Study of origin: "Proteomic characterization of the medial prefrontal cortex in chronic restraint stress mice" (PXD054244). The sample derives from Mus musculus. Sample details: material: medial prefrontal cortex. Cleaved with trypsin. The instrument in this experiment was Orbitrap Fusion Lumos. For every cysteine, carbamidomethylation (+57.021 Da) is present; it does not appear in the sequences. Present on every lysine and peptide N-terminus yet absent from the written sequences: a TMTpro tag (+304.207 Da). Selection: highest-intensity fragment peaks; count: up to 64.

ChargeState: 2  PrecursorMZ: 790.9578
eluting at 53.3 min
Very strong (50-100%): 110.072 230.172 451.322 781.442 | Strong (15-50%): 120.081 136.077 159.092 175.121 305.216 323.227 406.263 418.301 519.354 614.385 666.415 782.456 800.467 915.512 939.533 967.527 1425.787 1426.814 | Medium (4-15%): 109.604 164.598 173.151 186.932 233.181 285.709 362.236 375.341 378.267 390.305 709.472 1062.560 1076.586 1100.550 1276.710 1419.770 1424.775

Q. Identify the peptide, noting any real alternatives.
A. TLFDWYK
Assignment confidence: very strong

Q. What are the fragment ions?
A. 451.322 [y1] | 614.385 [y2] | 800.467 [y3] | 1062.560 [y5] | 406.263 [b1] | 519.354 [b2] | 666.415 [b3] | 781.442 [b4] | 967.527 [b5] | 782.456 [y3-H2O] | 378.267 [a1] | 939.533 [a5] | 120.081 [immonium F] | 136.077 [immonium Y] | 159.092 [immonium W] | 305.216 [cleaved tag]

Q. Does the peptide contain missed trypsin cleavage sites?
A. Missed cleavages: none.

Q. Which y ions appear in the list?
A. y1, y2, y3 and y5.